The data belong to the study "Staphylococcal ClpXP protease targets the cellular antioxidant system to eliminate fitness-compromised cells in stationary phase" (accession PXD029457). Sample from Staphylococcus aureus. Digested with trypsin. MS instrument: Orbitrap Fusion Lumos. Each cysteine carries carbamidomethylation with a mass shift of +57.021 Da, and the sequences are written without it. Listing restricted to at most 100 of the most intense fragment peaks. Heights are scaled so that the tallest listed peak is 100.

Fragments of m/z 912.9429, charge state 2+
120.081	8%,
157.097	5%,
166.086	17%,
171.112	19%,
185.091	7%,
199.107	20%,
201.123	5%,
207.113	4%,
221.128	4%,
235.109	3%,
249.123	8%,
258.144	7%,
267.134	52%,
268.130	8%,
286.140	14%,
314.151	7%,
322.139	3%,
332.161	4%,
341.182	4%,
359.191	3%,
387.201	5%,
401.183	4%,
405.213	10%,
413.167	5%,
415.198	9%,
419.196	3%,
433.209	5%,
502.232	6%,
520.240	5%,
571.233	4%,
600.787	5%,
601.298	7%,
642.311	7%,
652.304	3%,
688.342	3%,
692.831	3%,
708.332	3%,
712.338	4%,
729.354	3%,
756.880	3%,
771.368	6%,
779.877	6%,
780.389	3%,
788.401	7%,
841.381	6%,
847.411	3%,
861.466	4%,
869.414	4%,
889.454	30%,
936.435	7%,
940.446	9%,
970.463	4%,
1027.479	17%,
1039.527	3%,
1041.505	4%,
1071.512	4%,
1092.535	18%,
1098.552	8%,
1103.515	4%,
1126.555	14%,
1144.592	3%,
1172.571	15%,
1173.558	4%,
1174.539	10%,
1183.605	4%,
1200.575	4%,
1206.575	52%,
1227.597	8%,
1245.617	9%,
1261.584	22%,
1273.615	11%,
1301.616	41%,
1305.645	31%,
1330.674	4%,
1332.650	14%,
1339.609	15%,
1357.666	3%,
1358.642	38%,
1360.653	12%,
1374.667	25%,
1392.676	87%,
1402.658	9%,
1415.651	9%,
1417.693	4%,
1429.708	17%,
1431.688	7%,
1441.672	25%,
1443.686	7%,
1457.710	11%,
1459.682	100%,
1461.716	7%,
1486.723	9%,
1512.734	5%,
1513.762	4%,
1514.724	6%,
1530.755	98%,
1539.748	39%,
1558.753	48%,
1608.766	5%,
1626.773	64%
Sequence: TPSFSVNRPGEETGVTF
Certainty: near certain, 99%
Mods: none | Formula: C80H121N21O28 | Precursor error: +1.2 ppm | Bond coverage: 13 of 16 | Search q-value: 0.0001 | From protein: Alkyl hydroperoxide reductase subunit F (ahpF, P66012) | Taxon: Staphylococcus aureus | Observed mass: 1823.871 Da | Peptide ends: one end was not made by the enzyme
Peak labels:
* 120.081 = imm F
* 157.097 = int GV
* 166.086 = y_1
* 171.112 = a_2
* 185.091 = int PS
* 199.107 = b_2
* 201.123 = int VT
* 207.113 = int SF-CO
* 235.109 = int SF
* 249.123 = y_2-H2O
* 258.144 = a_3
* 267.134 = y_2
* 268.130 = b_3-H2O
* 286.140 = b_3
* 314.151 = int PSF-H2O
* 322.139 = int SFS
* 332.161 = int PSF
* 359.191 = int TGVT
* 405.213 = y_4-H2O
* 413.167 = int PGEE
* 415.198 = b_4-H2O
* 433.209 = b_4
* 502.232 = b_5-H2O
* 520.240 = b_5
* 571.233 = int PGEETG
* 601.298 = b_6-H2O
* 642.311 = b_12-H2O++
* 692.831 = b_13-H2O++
* 771.368 = b_15-NH3++
* 779.877 = b_15++
* 889.454 = b_8
* 936.435 = y_9
* 1092.535 = y_10
* 1172.571 = b_11
* 1206.575 = y_11
* 1273.615 = a_12
* 1301.616 = b_12
* 1305.645 = y_12
* 1374.667 = y_13-H2O
* 1392.676 = y_13
* 1402.658 = b_13
* 1431.688 = a_14
* 1441.672 = b_14-H2O
* 1459.682 = b_14
* 1530.755 = a_15
* 1539.748 = y_14
* 1558.753 = b_15
* 1608.766 = y_15-H2O
* 1626.773 = y_15